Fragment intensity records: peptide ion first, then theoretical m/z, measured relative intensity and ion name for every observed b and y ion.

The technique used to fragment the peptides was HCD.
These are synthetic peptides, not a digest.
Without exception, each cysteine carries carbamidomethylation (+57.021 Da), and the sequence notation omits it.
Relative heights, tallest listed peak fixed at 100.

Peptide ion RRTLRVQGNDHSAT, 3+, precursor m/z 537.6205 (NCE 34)
120.0655|7 = y1;157.1084|2 = b2²⁺;191.1026|4 = y2;342.2248|2 = b5²⁺;415.1936|5 = y4;541.3205|8 = b9²⁺;598.8340|100 = b10²⁺;667.3634|13 = b11²⁺

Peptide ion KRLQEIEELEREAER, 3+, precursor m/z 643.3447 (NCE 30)
175.1190|100 = y1;285.2033|7 = b2;328.1979|6 = b5²⁺;330.6748|43 = y5²⁺;375.1987|20 = y3;384.7400|9 = b6²⁺;451.7382|68 = y7²⁺;504.2412|17 = y4;513.7825|10 = b8²⁺;516.2595|71 = y8²⁺
570.3246|10 = b9²⁺;634.8459|18 = b10²⁺;637.3228|80 = y10²⁺;655.3886|23 = b5;712.8964|11 = b11²⁺;765.8734|11 = y12²⁺;768.4727|6 = b6;777.4177|19 = b12²⁺;812.9363|10 = b13²⁺;822.4154|67 = y13²⁺
877.4576|99 = b14²⁺;897.5153|29 = b7;1026.5579|22 = b8

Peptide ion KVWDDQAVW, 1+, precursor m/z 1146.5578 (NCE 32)
205.0972|4 = y1;228.1707|10 = b2;304.1656|5 = y2;414.2500|27 = b3;529.2769|32 = b4;644.3038|55 = b5;772.3624|26 = b6;843.3995|79 = b7;919.3945|6 = y7;942.4680|100 = b8